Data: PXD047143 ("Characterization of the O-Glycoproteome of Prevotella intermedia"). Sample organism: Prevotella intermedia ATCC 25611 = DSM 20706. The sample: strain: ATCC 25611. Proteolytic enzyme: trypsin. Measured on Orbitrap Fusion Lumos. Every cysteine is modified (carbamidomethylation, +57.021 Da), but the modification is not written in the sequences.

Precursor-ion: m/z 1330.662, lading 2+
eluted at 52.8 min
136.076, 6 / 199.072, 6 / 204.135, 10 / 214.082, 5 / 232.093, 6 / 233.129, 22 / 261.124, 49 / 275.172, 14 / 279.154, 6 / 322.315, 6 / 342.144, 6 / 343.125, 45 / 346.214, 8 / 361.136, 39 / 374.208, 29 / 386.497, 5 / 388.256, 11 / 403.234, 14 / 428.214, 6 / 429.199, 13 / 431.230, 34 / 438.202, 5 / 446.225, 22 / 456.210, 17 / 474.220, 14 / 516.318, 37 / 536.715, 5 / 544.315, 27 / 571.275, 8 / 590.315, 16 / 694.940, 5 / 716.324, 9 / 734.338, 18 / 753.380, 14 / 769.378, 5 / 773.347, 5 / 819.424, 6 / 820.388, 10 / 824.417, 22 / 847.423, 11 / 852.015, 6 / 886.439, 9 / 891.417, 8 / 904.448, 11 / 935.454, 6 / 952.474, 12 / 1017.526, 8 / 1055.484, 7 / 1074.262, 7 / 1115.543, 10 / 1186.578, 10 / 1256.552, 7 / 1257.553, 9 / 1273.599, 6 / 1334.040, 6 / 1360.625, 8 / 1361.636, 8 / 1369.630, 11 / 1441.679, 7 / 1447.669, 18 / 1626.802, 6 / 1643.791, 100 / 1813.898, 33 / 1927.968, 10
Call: SGSQ(deam)IPYIGLPVSSSAYQAYSDIAGK (uncertain, 50%); or SGSQ(deam)IPYLGLPVSSSAYQAYSDIAGK (uncertain, 50%)
These differ only by I and L, which have the same mass.
Observed mass: 2659.309 Da
Labelled peaks (top candidate): immonium Y = 136.076 | y2 = 204.135 | b3-H2O = 214.082 | b3 = 232.093 | int PY-CO = 233.129 | int PY = 261.124 | y3 = 275.172 | b4-H2O = 343.125 | b4 = 361.136 | int IPY = 374.208 | y4 = 388.256 | int PYIG = 431.230 | a5 = 446.225 | b5-H2O = 456.210 | b5 = 474.220 | int PYIGL = 544.315 | b6 = 571.275 | y6 = 590.315 | b7-H2O = 716.324 | b7 = 734.338 | y7 = 753.380 | a8 = 819.424 | y8 = 824.417 | b8 = 847.423 | b9-H2O = 886.439 | b9 = 904.448 | y9-NH3 = 935.454 | y9 = 952.474 | b10 = 1017.526 | y10 = 1115.543 | y11 = 1186.578 | y12 = 1273.599 | y14 = 1447.669 | y16 = 1643.791 | y18 = 1813.898